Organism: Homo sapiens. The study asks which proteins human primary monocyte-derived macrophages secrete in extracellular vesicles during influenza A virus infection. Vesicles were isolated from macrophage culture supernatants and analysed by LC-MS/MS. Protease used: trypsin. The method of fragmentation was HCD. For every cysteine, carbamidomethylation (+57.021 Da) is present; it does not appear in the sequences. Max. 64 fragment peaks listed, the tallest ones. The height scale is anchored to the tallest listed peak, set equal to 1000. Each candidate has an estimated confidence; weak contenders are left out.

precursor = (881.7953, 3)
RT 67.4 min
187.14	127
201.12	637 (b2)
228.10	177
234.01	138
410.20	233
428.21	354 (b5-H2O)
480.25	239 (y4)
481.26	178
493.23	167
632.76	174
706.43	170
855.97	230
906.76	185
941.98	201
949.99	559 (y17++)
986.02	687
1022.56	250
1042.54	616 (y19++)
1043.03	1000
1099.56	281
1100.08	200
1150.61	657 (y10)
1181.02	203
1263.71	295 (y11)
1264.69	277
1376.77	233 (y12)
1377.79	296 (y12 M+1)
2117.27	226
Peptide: SLSSAINASTGNYLLESVNKLFGEK via the M+1 peak
Posterior probability: 0.75
Also possible: SLSSAIN[Deamidated]ASTGNYLLESVNKLFGEK 0.10; SLSSAINASTGN[Deamidated]YLLESVNKLFGEK 0.05
Species: Homo sapiens | Precursor neutral mass: 2642.364 Da (M+1 peak)